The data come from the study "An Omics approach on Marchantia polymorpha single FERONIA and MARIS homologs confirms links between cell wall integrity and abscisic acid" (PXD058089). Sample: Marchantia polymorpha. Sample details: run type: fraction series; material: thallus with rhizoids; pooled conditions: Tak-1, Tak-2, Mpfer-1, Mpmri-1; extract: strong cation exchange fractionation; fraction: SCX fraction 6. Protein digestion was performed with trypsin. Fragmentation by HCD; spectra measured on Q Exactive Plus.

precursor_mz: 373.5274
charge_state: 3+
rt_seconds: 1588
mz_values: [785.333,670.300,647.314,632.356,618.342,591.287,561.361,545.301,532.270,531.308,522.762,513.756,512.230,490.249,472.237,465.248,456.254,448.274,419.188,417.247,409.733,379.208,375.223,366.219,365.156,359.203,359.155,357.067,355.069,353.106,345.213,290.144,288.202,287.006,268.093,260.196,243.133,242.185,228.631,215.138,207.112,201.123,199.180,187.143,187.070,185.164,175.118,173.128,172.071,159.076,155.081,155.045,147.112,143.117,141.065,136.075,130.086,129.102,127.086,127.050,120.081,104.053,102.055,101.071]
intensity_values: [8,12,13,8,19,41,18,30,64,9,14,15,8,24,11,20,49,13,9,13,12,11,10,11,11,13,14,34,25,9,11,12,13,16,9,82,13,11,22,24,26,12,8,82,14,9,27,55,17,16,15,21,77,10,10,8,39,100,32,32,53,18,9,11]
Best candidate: GNESLKDDLK 0.99
Formula: C46H79N13O19
Calculated mass: 1117.5615 Da
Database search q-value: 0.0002
Measured neutral mass: 1117.560 Da
Labelled peaks: 147.112 is y1+; 260.196 is y2+; 375.223 is y3+; 490.249 is y4+; 618.342 is y5+; 366.219 is y6++; 409.733 is y7++; 172.071 is b2+; 129.102 is y1-H2O+; 130.086 is y1-NH3+; 242.185 is y2-H2O+; 472.237 is y4-H2O+; 465.248 is y8-H2O++; 522.762 is y9-NH3++; 155.045 is b2-NH3+; 359.155 is int. KDD; 102.055 is Imm-E